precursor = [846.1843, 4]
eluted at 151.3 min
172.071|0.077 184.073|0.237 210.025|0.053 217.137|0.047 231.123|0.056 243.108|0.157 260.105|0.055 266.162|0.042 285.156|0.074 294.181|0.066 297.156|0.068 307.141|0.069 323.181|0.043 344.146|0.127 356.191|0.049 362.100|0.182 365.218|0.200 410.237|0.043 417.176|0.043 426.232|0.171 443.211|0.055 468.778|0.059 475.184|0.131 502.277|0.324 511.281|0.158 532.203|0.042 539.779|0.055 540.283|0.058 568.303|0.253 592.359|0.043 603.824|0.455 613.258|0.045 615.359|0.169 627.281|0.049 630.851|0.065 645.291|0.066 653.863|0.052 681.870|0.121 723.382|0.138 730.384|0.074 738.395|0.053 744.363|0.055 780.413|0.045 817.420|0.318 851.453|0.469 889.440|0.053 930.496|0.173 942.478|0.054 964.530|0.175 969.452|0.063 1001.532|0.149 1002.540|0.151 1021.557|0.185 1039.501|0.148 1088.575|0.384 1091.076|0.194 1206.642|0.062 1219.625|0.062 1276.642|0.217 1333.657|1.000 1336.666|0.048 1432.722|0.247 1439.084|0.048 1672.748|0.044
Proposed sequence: KHGGVIMGAIGNAVGLMDDLVGGMSALSDLHAFK
Estimated confidence: 99%
Alternative assignments: -
Modifications: none
Formula: C147H241N41O44S3
Monoisotopic mass: 3380.7043 Da
Precursor mass error: +1.1 ppm
Explained intensity: 77%
Source protein: Hemoglobin subunit alpha (HBA, C0H8L6)
Protein positions: 59-92
Organism: Salmo salar
Neutral mass: 3380.708 Da
Residues whose order the peaks leave open: K1-H2, G4-I6, M7-G8, V14-G15, L16-L20, F33-K34
Peak labels: internal-GN at 172.071 | internal-GNA at 243.108 | internal-MGA at 260.105 | b2 at 266.162 | internal-IGN at 285.156 | y2 at 294.181 | b3 at 323.181 | internal-DDL at 344.146 | internal-AIGN at 356.191 | internal-MDD at 362.100 | y3 at 365.218 | internal-GLMD at 417.176 | b9++ at 426.232 | internal-DDLV at 443.211 | internal-LMDD at 475.184 | y4 at 502.277 | b11++ at 511.281 | b12++ at 568.303 | b6 at 592.359 | b13++ at 603.824 | y5 at 615.359 | b15++ at 681.870 | y6 at 730.384 | b8 at 780.413 | y7 at 817.420 | b9 at 851.453 | y8 at 930.496 | b10 at 964.530 | y9 at 1001.532 | y9 13C at 1002.540 | b11 at 1021.557 | y10 at 1088.575 | b13 at 1206.642 | y11 at 1219.625 | y12 at 1276.642 | y13 at 1333.657 | y14 at 1432.722

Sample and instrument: Organism of origin: Salmo salar. Cleaved with trypsin. Run on Q Exactive.